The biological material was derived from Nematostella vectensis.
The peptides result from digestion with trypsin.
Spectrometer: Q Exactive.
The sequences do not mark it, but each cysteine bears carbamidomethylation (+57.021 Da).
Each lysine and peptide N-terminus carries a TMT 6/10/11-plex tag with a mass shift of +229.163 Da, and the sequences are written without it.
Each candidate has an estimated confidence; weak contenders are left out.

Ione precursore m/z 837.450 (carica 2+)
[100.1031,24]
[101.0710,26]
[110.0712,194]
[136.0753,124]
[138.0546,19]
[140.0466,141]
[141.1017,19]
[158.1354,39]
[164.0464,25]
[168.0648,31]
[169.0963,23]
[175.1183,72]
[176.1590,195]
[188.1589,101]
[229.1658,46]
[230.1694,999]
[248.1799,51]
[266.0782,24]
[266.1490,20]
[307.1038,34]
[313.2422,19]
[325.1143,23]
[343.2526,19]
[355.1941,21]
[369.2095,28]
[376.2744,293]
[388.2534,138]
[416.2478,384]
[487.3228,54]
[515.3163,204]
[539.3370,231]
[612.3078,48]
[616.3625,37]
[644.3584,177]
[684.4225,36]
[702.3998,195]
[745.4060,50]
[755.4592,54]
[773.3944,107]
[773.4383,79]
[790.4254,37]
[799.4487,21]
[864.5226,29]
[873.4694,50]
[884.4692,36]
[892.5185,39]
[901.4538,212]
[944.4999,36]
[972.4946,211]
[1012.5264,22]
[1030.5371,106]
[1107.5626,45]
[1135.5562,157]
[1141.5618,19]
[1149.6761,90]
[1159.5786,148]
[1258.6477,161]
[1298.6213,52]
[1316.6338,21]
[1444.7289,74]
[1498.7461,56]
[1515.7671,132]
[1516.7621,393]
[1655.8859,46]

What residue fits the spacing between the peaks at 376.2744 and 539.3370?
Here the gap is 163.0626, a match for tyrosine (Y) with its residue mass of 163.0633.

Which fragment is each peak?
376.2744 y1
539.3370 y2
702.3998 y3
773.4383 y4
1030.5371 y6
1159.5786 y7
1258.6477 y8
416.2478 b1
515.3163 b2
644.3584 b3
773.3944 b4
901.4538 b5
972.4946 b6
1135.5562 b7
1298.6213 b8
884.4692 y5-17
1012.5264 y6-18
1141.5618 y7-18
388.2534 a1
487.3228 a2
616.3625 a3
745.4060 a4
873.4694 a5
944.4999 a6
1107.5626 a7
101.0710 Imm-Q
136.0753 Imm-Y
230.1694 whole tag

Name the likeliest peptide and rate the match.
WVEEQAYYK
Chance of being right: 99%
Competing matches: none

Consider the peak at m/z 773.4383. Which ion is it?
Ion: y4. m/z: 773.4383. Corresponds to the last 4 residues (AYYK), charge 1+.

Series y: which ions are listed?
y1, y2, y3, y4, y6, y7 and y8.

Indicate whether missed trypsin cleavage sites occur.
No missed cleavages.

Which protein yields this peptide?
Protein kinase domain-containing protein (NEMVEDRAFT_v1g29907, A7SDK6), residues 26 to 34.